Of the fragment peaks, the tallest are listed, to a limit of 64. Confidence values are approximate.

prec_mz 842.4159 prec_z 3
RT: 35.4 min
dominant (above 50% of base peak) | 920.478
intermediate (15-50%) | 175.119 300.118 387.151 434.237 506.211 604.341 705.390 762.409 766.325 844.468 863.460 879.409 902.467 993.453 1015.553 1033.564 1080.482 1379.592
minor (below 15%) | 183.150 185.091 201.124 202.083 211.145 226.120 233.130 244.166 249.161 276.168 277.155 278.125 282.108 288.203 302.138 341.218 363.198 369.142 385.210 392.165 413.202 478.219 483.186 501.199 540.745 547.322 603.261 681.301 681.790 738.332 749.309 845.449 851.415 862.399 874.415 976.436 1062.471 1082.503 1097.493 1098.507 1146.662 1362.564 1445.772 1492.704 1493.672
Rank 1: [Delta:H(2)C(2)]-HNNNPYLNSPSDILGTGTGIASTR
Estimated probability: 0.80
Competing matches: something unlisted [0.20]
Assigned peaks: 175.119 y(1), 276.168 y(2), 363.198 y(3), 434.237 y(4), 547.322 y(5), 604.341 y(6), 705.390 y(7), 762.409 y(8), 863.460 y(9), 920.478 y(10), 1033.564 y(11), 1445.772 y(15), 278.125 b(2), 392.165 b(3), 506.211 b(4), 603.261 b(5), 302.138 b(5)^2+, 766.325 b(6), 879.409 b(7), 993.453 b(8), 1080.482 b(9), 540.745 b(9)^2+, 1379.592 b(12), 845.449 y(9)-H2O, 902.467 y(10)-H2O, 1015.553 y(11)-H2O, 749.309 b(6)-NH3, 976.436 b(8)-NH3, 1062.471 b(9)-H2O, 1362.564 b(12)-NH3, 681.301 b(12)-H2O^2+, 681.790 b(12)-NH3^2+, 738.332 b(13)-NH3^2+, 478.219 a(4), 851.415 a(7), 185.091 int. SP, 202.083 int. NS, 249.161 int. YL-CO, 277.155 int. YL, 282.108 int. PSD-H2O, 300.118 int. PSD, 387.151 int. SPSD, 413.202 int. PSDI

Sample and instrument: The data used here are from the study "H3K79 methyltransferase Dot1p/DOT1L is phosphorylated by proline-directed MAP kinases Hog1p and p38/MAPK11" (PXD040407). Species: Saccharomyces cerevisiae. Digestion: trypsin. Analysis was carried out on Q Exactive HF.